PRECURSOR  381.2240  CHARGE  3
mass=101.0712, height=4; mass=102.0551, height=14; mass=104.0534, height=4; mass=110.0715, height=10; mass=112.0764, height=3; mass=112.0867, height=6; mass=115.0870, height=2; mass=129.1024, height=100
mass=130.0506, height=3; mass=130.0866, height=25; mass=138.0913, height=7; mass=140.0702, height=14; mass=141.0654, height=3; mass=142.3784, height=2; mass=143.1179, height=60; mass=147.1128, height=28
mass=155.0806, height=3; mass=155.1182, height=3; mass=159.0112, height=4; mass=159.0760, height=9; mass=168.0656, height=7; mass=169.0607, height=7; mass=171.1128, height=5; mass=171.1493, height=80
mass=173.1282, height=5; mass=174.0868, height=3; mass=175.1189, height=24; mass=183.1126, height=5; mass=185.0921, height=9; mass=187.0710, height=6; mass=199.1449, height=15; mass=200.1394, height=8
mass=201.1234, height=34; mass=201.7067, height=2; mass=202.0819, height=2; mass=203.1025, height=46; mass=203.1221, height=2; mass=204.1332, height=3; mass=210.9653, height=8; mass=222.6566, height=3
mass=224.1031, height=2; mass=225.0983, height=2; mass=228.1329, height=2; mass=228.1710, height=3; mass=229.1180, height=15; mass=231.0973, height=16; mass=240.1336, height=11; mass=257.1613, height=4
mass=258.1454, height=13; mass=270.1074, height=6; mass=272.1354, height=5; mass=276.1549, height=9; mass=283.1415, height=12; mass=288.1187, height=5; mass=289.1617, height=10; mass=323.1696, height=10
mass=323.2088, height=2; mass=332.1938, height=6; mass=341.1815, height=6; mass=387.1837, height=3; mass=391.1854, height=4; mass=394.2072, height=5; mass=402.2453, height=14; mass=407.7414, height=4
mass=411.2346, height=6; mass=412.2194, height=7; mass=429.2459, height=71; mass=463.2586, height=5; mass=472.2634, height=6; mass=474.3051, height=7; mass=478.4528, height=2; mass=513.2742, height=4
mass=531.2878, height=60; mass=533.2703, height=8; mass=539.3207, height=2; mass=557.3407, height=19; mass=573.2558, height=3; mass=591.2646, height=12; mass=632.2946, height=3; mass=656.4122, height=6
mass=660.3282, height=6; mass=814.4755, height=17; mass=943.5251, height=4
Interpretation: VVEGTVKPGQK (99%)
Modified residues: none
Calculated monoisotopic mass: 1140.6503 Da
Share of listed intensity explained: 47%
Backbone bonds with an ion: 8 of 10
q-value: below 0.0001
Protein: Elongation factor 4 (lepA, P37949)
Residues: 222-232
Protein's organism: Bacillus subtilis
Residues whose order the peaks leave open: G4-T5
Ion assignments:
101.0712,imm. Q
102.0551,imm. E
129.1024,y1-H2O
130.0866,y1-NH3
138.0913,y2 2+
147.1128,y1
171.1493,a2
199.1449,b2
257.1613,y2-H2O
258.1454,y2-NH3
270.1074,internal EGT-H2O
283.1415,internal PGQ
288.1187,internal EGT
332.1938,y3
407.7414,y8 2+
411.2346,y4-H2O
412.2194,y4-NH3
429.2459,y4
463.2586,y9-H2O 2+
472.2634,y9 2+
557.3407,y5
656.4122,y6
814.4755,y8
943.5251,y9

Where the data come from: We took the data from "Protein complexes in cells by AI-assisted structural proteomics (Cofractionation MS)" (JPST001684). Material from Bacillus subtilis subsp. subtilis str. 168 was analysed. For digestion, trypsin was used. The instrument used was Q Exactive.